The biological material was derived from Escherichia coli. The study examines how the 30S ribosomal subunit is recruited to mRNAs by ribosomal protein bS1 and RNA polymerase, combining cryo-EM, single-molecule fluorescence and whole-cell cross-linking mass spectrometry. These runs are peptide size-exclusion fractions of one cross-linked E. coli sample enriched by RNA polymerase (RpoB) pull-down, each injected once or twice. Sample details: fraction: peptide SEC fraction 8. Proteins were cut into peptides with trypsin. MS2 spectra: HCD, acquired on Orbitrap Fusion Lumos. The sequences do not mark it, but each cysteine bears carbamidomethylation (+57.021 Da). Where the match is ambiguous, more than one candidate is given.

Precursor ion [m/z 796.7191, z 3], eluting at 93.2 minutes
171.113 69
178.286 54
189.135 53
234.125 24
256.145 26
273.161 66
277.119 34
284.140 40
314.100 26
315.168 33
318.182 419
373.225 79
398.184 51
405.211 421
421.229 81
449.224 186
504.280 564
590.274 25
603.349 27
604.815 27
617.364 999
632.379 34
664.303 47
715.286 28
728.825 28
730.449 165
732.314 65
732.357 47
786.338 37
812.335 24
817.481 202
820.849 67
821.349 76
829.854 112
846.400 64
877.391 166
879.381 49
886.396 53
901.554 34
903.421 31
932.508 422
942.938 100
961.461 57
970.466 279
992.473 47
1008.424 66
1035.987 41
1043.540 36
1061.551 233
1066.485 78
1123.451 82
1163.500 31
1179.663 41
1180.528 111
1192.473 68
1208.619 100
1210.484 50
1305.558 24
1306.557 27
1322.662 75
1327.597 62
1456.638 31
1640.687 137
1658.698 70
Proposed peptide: VAFMPWNGYNFEDSILVSER[Methyl] [0.45]; or VAFMPWNGYNFEDSILVSE[Methyl]R [0.40]
Protein: DNA-directed RNA polymerase subunit beta (rpoB, P0A8V4)
Protein positions: 802-821
Protein's organism: Escherichia coli
Measured neutral mass: 2387.135 Da
Annotated peaks (first sequence): b2 171.113; y1 189.135; int(PW-CO) 256.145; int(FE) 277.119; int(PW) 284.140; b3 318.182; int(PWN) 398.184; y3 405.211; a4 421.229; b4 449.224; y4 504.280; y10++ 604.815; y5 617.364; y6 730.449; int(PWNGYN) 732.314; b6 732.357; y7 817.481; b7 846.400; b8-NH3 886.396; b8 903.421; y8 932.508; y16-H2O++ 961.461; y16++ 970.466; y17++ 1035.987; y9-H2O 1043.540; y9 1061.551; b9 1066.485; b10-NH3 1163.500; b10 1180.528; y10 1208.619; y11 1322.662; b11 1327.597; b12 1456.638; b14-H2O 1640.687; b14 1658.698